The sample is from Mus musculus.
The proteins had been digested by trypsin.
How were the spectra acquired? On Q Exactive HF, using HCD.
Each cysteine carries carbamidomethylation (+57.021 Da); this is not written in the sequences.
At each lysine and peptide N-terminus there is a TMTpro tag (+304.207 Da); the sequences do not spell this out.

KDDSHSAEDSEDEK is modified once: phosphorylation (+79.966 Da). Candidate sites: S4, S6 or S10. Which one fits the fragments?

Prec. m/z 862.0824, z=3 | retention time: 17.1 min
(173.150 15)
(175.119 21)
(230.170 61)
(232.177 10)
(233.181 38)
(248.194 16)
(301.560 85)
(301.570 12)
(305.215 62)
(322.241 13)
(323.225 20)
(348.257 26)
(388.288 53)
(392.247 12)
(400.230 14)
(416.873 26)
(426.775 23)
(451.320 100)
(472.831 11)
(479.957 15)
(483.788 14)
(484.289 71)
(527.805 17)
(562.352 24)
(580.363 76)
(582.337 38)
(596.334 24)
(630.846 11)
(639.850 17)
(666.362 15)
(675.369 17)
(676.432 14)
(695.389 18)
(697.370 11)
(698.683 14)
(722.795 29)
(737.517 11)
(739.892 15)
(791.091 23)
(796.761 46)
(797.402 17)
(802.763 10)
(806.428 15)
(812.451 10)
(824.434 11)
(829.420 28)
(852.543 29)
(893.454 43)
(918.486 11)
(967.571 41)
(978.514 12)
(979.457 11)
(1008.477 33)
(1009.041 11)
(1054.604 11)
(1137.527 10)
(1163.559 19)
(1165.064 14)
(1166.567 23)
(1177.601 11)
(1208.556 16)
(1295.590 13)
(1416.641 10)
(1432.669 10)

A fit to b6 2+ at 639.850, b7 2+ at 675.369 and b9 2+ at 797.402 is obtained with S10 and not with S6. A modification at S10 accounts for b5 2+ at 596.334, b7 2+ at 675.369 and b9 2+ at 797.402, whereas one at S4 does not. It sits on S10: KDDSHSAEDS[+79.9663]EDEK.

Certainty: near certain
Assignments: y1 +K 451.320 | y2 +E 580.363 | y3 +D 695.389 | y4 +E 824.434 | b1 +K 737.517 | b2 +D 852.543 | b2 2+ 426.775 | b3 +D 967.571 | b3 2+ 484.289 | b4 +S 1054.604 | b4 2+ 527.805 | b5 2+ +H 596.334 | b6 2+ +S 639.850 | b7 2+ +A 675.369 | b8 2+ +E 739.892 | b9 2+ +D 797.402 | y2-H2O 562.352 | y4-H2O 806.428 | y5-H3PO4 893.454 | y6-H3PO4 1008.477 | y7-H3PO4 1137.527 | y8-H3PO4 1208.556 | y9-H3PO4 1295.590 | b6-H2O 2+ 630.846 | b7-H2O 2+ 666.362 | prec-H3PO4 3+ 829.420 | whole tag 305.215